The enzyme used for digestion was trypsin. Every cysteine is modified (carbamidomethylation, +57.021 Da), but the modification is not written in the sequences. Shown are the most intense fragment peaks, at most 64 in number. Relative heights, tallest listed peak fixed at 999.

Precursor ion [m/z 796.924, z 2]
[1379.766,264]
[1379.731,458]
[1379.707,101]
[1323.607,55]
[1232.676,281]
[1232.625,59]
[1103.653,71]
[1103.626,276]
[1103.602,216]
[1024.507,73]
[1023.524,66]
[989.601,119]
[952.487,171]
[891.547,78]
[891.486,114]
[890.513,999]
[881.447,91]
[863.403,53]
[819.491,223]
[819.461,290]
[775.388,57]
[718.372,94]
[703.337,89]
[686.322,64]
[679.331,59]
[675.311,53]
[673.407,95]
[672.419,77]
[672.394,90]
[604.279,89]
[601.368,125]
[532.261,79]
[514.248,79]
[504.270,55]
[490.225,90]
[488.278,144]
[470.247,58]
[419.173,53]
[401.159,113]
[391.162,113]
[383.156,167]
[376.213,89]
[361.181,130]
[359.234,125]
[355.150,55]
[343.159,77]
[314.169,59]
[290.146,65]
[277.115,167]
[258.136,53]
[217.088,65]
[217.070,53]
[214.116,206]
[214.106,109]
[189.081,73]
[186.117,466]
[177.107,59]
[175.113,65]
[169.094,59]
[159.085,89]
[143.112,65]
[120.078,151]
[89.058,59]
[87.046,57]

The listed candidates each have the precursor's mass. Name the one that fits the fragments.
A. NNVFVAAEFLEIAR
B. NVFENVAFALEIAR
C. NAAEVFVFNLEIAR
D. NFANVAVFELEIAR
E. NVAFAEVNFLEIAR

B

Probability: 99%
Explained peaks:
- 120.078: F immonium
- 214.116: b(2)
- 277.115: FE internal
- 290.146: AFA internal
- 314.169: ALE internal
- 343.159: ENV internal
- 359.234: y(3)
- 361.181: b(3)
- 488.278: y(4)
- 490.225: b(4)
- 601.368: y(5)
- 604.279: b(5)
- 672.394: y(6)
- 686.322: b(6)-NH3
- 703.337: b(6)
- 819.461: y(7)
- 890.513: y(8)
- 1103.626: y(10)
- 1232.676: y(11)
- 1379.731: y(12)